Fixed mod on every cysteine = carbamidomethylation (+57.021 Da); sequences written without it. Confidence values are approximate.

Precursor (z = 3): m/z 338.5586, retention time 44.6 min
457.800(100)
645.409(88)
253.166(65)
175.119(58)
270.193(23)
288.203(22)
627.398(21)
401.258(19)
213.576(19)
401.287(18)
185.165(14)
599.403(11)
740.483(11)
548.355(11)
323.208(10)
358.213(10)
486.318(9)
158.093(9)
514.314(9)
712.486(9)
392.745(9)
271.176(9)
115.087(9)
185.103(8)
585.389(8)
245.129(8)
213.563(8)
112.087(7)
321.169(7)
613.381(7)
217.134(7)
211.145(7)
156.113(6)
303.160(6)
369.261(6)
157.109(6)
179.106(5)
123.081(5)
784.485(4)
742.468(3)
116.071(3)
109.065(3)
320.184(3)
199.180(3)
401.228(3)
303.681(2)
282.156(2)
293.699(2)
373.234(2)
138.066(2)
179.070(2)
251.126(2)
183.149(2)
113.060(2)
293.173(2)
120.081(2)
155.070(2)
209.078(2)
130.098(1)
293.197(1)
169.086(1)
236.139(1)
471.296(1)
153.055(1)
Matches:
#1 VLRPFLLR, 0.98
Mass error: -0.6 ppm | Cleavages seen: 7 of 7 | Precursor neutral mass: 1012.654 Da
Matched peaks:
112.087: immonium R-NH3
120.081: immonium F
157.109: y(1)-H2O
158.093: y(1)-NH3
175.119: y(1)
185.165: a(2)
217.134: PF-CO internal
245.129: PF internal
270.193: y(2)-H2O
271.176: y(2)-NH3
288.203: y(2)
323.208: y(5)^2
358.213: PFL internal
369.261: b(3)
392.745: y(6)-NH3^2
401.228: RPF internal
401.258: y(6)^2
401.287: y(3)
457.800: y(7)^2
471.296: PFLL internal
514.314: LRPF internal
548.355: y(4)
585.389: a(5)
613.381: b(5)
645.409: y(5)
784.485: y(6)-NH3

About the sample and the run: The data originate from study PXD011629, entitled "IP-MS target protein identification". The proteins had been digested by trypsin. Fragmented using HCD.